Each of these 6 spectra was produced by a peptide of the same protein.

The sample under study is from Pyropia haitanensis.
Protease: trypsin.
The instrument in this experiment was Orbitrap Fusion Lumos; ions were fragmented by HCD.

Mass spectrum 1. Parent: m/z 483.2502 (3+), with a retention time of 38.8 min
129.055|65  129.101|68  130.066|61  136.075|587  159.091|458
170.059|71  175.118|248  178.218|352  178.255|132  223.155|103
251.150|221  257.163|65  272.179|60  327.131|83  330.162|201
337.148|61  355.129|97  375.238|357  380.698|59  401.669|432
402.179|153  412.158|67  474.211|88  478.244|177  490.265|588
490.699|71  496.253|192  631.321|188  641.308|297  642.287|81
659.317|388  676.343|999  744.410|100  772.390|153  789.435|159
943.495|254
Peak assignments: 175.118 (y1), 375.238 (y3), 490.265 (y4), 676.343 (y5), 789.435 (y6), 251.150 (b2), 496.253 (b5), 659.317 (b6), 330.162 (b6++), 772.390 (b7), 257.163 (y2-NH3), 478.244 (b5-H2O), 641.308 (b6-H2O), 223.155 (a2), 631.321 (a6), 744.410 (a7), 136.075 (imm Y), 159.091 (imm W)
Candidate sequences:
1. HLGTSYLWDTVR, 99%

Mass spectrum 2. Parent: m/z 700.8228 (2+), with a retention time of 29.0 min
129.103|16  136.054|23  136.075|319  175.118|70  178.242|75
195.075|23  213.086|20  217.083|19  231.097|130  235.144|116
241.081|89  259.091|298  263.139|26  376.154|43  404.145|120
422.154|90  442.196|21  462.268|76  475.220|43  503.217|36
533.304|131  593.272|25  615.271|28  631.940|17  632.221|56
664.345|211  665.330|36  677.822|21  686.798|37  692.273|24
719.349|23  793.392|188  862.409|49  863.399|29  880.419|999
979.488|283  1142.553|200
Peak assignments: 175.118 (y1), 462.268 (y4), 533.304 (y5), 664.345 (y6), 793.392 (y7), 880.419 (y8), 979.488 (y9), 1142.553 (y10), 259.091 (b2), 422.154 (b3), 862.409 (y8-H2O), 863.399 (y8-NH3), 241.081 (b2-H2O), 404.145 (b3-H2O), 503.217 (b4-H2O), 231.097 (a2), 217.083 (int. SE), 235.144 (int. YV-CO), 263.139 (int. YV), 136.075 (imm Y)
Candidate sequences:
1. EEYVSEMASTVR, 99%

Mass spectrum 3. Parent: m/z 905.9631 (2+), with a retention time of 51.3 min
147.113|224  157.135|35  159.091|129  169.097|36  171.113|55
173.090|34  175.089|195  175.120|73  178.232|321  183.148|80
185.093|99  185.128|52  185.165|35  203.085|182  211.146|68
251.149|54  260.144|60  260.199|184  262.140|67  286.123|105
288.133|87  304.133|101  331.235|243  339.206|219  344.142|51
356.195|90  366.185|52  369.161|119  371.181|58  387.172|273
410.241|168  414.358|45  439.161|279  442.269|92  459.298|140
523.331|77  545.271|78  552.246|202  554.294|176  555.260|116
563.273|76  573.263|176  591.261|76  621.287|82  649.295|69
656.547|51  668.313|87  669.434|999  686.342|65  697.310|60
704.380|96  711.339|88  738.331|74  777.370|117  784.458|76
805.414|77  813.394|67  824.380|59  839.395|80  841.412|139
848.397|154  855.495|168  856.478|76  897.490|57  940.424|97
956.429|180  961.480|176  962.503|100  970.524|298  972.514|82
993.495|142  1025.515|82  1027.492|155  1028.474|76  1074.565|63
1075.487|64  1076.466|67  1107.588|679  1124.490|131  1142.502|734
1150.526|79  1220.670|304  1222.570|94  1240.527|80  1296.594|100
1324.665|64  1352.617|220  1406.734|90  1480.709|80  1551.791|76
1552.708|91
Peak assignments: 147.113 (y1), 260.199 (y2), 331.235 (y3), 459.298 (y4), 669.434 (y6), 784.458 (y7), 855.495 (y8), 970.524 (y9), 1107.588 (y10), 554.294 (y10++), 1220.670 (y11), 1406.734 (y12), 203.085 (b2), 304.133 (b3), 591.261 (b5), 841.412 (b7), 956.429 (b8), 1142.502 (b10), 1352.617 (b12), 1480.709 (b13), 442.269 (y4-NH3), 286.123 (b3-H2O), 387.172 (b4-H2O), 686.342 (b6-H2O), 1124.490 (b10-H2O), 824.380 (b15-NH3++), 175.089 (a2), 157.135 (int. AL-CO), 183.148 (int. PL-CO), 185.128 (int. AL), 211.146 (int. PL), 251.149 (int. LH), 288.133 (int. TW), 339.206 (int. PLQ), 410.241 (int. PLQA), 439.161 (int. HDAD), 159.091 (imm W)
Candidate sequences:
1. AMTTWLHDADPLQALK, 99%

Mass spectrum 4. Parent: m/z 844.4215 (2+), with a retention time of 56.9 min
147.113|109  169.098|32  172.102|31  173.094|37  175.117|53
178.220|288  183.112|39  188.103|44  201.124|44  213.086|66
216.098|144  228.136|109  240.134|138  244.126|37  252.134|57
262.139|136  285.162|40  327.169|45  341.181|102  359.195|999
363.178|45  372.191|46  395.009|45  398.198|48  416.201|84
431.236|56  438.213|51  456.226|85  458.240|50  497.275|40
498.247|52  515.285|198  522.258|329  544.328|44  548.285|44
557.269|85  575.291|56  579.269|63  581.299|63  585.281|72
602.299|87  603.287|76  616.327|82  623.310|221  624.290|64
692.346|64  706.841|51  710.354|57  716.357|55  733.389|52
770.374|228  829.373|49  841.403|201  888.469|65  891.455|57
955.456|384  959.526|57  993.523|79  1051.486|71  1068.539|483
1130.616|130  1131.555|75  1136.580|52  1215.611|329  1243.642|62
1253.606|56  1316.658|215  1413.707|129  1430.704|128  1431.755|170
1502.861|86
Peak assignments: 147.113 (y1), 262.139 (y2), 359.195 (y3), 522.258 (y4), 623.310 (y5), 770.374 (y6), 841.403 (y7), 955.456 (y8), 1068.539 (y9), 1215.611 (y10), 1316.658 (y11), 1430.704 (y12), 372.191 (b4), 733.389 (b7), 244.126 (y2-H2O), 341.181 (y3-H2O), 706.841 (y12-H2O++), 240.134 (b3-H2O), 602.299 (b6-H2O), 603.287 (b6-NH3), 716.357 (b7-NH3), 183.112 (int. SL-H2O), 188.103 (int. NT-CO), 201.124 (int. SL), 213.086 (int. PD), 216.098 (int. NT), 228.136 (int. LN)
Candidate sequences:
1. GSLNTFLNAFTYPDK, 99%

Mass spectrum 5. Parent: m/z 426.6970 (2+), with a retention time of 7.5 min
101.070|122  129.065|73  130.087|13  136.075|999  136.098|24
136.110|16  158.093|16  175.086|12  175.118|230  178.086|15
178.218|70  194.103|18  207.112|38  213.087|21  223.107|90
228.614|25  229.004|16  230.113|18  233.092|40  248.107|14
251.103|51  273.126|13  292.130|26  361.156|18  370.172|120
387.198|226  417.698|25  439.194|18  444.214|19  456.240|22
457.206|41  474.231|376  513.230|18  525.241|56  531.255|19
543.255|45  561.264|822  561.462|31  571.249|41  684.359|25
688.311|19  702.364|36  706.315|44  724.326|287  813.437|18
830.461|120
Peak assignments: 175.118 (y1), 387.198 (y3), 474.231 (y4), 561.264 (y5), 724.326 (y6), 129.065 (b2), 292.130 (b3), 158.093 (y1-NH3), 370.172 (y3-NH3), 457.206 (y4-NH3), 228.614 (y4-H2O++), 543.255 (y5-H2O), 706.315 (y6-H2O), 361.156 (b4-H2O), 101.070 (a2), 213.087 (int. PD), 223.107 (int. YS-CO), 233.092 (int. YS-H2O), 251.103 (int. YS), 136.075 (imm Y)
Candidate sequences:
1. GAYSSPDR, 99%

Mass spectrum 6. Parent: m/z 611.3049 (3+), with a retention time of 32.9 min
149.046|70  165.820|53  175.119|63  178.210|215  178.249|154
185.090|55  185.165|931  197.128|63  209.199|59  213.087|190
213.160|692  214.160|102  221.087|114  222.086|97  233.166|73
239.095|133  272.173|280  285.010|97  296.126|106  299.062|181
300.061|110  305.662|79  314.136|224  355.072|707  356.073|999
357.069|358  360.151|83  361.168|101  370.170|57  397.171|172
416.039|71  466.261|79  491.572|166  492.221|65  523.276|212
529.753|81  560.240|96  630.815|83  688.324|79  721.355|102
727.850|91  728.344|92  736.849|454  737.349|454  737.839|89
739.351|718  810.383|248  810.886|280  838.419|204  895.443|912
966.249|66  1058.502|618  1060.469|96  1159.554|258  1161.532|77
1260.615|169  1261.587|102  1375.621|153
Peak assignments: 175.119 (y1), 272.173 (y2), 466.261 (y4), 523.276 (y5), 305.662 (y6++), 739.351 (y7), 838.419 (y8), 895.443 (y9), 1058.502 (y10), 529.753 (y10++), 1159.554 (y11), 1260.615 (y12), 1375.621 (y13), 688.324 (y13++), 736.849 (y14++), 810.383 (y15++), 213.160 (b2), 361.168 (y7-H2O++), 727.850 (y14-H2O++), 185.165 (a2), 213.087 (int. PD), 296.126 (int. PDT-H2O), 314.136 (int. PDT), 737.349 (y14++ M+1), 810.886 (y15++ M+1)
Candidate sequences:
1. VLFPDTTYGVESGGHPR, 99%

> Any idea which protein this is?
Uncharacterized protein (I4F81_005478, A0ACC3BZK3, Pyropia yezoensis).

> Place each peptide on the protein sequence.
EEYVSEMASTVR (52-63), GSLNTFLNAFTYPDK (127-141), GAYSSPDR (203-210), VLFPDTTYGVESGGHPR (219-235), AMTTWLHDADPLQALK (447-462), HLGTSYLWDTVR (864-875).

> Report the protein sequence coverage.
Out of 1024 residues, 80; that is 8%.